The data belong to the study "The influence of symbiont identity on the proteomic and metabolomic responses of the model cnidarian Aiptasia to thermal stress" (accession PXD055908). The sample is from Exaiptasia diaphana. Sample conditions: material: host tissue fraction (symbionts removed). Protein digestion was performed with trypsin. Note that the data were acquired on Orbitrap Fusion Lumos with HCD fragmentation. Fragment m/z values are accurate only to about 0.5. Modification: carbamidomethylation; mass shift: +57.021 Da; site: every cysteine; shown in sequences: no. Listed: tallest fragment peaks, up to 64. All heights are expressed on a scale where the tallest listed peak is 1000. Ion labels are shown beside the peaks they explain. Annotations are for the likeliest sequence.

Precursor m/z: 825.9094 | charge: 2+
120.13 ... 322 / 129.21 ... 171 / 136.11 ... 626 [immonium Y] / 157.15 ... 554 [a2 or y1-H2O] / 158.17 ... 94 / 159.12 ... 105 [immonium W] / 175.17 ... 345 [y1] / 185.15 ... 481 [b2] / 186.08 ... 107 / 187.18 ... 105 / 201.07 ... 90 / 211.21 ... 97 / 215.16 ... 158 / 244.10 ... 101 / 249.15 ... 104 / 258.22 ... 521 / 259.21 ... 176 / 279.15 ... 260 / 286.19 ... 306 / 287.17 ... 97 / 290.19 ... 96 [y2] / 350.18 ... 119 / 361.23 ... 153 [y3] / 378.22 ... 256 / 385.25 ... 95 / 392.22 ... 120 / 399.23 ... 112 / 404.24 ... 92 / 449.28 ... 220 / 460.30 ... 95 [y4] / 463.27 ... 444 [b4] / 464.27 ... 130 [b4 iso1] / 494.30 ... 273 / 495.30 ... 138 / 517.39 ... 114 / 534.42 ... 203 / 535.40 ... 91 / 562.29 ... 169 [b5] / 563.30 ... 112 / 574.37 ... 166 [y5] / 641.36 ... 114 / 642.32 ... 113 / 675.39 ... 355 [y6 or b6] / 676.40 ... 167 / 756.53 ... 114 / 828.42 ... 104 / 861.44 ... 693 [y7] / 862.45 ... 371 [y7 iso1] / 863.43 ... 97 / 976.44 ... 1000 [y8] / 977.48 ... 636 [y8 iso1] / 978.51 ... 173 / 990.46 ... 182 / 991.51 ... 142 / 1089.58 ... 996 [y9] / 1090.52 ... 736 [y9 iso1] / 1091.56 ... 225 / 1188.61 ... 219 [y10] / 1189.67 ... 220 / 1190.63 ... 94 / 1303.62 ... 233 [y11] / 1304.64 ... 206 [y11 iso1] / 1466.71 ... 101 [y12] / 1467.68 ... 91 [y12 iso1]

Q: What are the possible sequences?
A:
- AIYDVIDWTNVADR | 99%

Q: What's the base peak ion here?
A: Ion: y8. m/z: 976.44. Corresponds to the last 8 residues (DWTNVADR), charge 1+.

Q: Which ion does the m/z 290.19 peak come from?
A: The m/z 290.19 peak is y2, meaning the last 2 residues (DR), charge 1+.

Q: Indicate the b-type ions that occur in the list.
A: b2, b4 and b5.